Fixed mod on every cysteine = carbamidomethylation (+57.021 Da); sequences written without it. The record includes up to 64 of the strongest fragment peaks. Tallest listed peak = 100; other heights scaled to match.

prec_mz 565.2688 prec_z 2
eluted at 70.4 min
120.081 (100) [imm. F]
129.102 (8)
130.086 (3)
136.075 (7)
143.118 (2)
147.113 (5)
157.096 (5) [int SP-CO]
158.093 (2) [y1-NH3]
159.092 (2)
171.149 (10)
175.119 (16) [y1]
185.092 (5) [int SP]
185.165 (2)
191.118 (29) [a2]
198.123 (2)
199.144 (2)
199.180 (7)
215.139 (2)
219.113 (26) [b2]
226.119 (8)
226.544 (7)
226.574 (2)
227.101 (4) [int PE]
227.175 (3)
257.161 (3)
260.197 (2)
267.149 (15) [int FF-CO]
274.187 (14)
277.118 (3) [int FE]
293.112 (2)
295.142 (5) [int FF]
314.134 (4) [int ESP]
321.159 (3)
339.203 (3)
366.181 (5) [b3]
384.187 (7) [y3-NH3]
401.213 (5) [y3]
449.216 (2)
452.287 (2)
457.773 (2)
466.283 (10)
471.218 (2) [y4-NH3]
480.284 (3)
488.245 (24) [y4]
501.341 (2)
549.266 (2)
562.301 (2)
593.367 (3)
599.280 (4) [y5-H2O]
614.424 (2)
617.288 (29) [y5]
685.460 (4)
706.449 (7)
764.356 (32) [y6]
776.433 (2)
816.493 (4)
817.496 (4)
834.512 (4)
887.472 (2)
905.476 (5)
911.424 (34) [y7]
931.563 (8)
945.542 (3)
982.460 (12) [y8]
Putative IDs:
#1 FAFFESPER [0.99]
Mods: none
Formula: C54H72N12O15
Error: -0.9 ppm
Share of listed intensity explained: 68%
Bond coverage: 7 of 8
Source protein: Ribosomal RNA small subunit methyltransferase I (rsmI, H9UE62)
Observed mass: 1128.523 Da
Probably mixed in: VVPQIIYGLK/2 at m/z 565.35, with 147.11 = y1, 199.14 = b2, 260.20 = y2, 480.28 = y4, 593.37 = y5, 706.45 = y6, 834.51 = y7, 931.56 = y8

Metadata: The sample was prepared from Fervidobacterium pennivorans DSM 9078. Protein cleavage by trypsin. The measurements were made on Orbitrap Exploris 480.